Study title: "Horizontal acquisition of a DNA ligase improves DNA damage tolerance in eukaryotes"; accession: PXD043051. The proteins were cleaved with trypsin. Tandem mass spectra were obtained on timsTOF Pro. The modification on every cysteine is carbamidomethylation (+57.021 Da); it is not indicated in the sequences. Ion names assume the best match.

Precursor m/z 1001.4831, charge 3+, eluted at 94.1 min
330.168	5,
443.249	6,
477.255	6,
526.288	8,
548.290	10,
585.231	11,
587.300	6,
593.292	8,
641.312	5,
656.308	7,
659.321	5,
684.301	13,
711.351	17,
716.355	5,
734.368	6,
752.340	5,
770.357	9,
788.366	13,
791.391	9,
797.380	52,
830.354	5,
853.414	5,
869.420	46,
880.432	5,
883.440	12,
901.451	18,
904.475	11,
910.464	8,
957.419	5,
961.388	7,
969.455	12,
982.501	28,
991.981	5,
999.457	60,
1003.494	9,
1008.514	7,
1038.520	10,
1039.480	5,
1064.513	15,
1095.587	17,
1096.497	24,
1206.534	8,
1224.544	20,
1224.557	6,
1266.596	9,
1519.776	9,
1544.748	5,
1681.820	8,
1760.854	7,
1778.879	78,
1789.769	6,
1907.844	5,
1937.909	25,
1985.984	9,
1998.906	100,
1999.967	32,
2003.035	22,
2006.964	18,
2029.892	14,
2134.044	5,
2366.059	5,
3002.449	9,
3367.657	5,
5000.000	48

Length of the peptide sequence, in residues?
26 residues in total.

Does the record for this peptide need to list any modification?
Negative.

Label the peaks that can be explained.
y4 at 477.255; y5 at 548.290; y6 at 711.351; y8 at 869.420; y9 at 982.501; y10 at 1095.587; y15 at 1681.820; y16 at 1778.879; b3 at 330.168; b4 at 443.249; b6 at 659.321; b7 at 788.366; b8 at 901.451; b9 at 1064.513; b10 at 1224.544; b16 at 1907.844; y16-H2O at 1760.854; b5-H2O at 526.288; b6-H2O at 641.312; b7-H2O at 770.357; b8-H2O at 883.440; b10-H2O at 1206.534; int PPETC at 585.231; int PPETCV at 684.301

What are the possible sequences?
ESILTDEIYCPPETCVLLASYAMQAK
Estimated probability: 0.99